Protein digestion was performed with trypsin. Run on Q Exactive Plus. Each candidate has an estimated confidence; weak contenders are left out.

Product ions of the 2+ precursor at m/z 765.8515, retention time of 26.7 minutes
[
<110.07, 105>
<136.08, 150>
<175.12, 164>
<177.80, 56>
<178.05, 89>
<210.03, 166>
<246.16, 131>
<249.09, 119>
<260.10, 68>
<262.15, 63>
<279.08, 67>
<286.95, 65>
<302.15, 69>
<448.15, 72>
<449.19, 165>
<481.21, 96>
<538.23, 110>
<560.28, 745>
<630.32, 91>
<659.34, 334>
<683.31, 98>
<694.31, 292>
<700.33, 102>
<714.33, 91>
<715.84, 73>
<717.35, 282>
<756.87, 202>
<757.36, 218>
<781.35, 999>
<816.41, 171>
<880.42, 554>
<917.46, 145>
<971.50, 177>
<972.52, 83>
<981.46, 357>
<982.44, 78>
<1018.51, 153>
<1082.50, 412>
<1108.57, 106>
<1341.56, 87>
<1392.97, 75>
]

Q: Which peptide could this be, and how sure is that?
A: LGMM[+15.9949]TTVSGVEM[+15.9949]SR (prob. 98%)

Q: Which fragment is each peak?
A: 175.12 = y(1), 262.15 = y(2), 538.23 = y(4), 694.31 = y(6), 781.35 = y(7), 880.42 = y(8), 981.46 = y(9), 1082.50 = y(10), 302.15 = b(3), 449.19 = b(4), 630.32 = y(6)-CH4SO, 717.35 = y(7)-CH4SO, 917.46 = y(9)-CH4SO, 1018.51 = y(10)-CH4SO, 249.09 = internal M[+15.9949]T, 279.08 = internal MM[+15.9949]

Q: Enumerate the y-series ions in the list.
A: y1, y2, y4, y6, y7, y8, y9 and y10.

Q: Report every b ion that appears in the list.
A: b3 and b4.

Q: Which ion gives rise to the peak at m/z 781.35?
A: m/z 781.35 is identified as y(7), representing the last 7 residues (SGVEMSR), charge 1+.